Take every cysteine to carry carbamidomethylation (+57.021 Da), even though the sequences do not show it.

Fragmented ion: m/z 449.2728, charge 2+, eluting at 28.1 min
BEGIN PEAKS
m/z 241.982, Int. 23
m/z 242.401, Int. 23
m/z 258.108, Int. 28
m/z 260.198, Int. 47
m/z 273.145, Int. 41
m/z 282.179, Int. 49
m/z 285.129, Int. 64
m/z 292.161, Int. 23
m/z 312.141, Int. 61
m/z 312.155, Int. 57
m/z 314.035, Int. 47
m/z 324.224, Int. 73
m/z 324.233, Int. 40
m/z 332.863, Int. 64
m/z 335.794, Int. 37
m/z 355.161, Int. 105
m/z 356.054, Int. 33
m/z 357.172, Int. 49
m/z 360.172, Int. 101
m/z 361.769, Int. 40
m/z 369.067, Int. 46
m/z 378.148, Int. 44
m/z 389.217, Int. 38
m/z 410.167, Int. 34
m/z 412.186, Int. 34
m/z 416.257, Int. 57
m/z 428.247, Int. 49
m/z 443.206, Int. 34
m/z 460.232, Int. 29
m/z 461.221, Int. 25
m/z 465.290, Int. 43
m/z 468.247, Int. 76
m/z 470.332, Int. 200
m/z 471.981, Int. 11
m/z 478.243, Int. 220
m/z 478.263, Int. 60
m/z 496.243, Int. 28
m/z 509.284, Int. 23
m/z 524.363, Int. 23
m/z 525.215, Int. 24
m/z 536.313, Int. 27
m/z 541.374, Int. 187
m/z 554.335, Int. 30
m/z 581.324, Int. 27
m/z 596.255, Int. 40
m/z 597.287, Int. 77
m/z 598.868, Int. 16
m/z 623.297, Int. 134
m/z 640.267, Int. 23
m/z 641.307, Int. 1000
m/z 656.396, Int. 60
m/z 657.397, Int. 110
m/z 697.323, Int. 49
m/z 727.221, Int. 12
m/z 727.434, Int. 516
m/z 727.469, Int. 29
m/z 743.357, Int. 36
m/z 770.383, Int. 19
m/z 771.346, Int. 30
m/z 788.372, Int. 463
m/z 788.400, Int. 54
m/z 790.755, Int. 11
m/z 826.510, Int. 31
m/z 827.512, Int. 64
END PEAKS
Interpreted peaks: y2 at 260.198, y4 at 470.332, y5 at 541.374, y6 at 656.396, y7 at 727.434, y8 at 826.510, b4 at 357.172, ADA internal at 258.108, APL internal at 282.179, ADAP internal at 355.161
Possible sequences:
* AVADAPLLK 65%
* AVADAPLIK 35%
The I/L forms fit the peaks equally well.

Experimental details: The sample originates from Caulobacter vibrioides NA1000. The sample: strain: NA1000; medium: PYE. The peptides come from proteins digested with trypsin. Instrument = timsTOF Pro.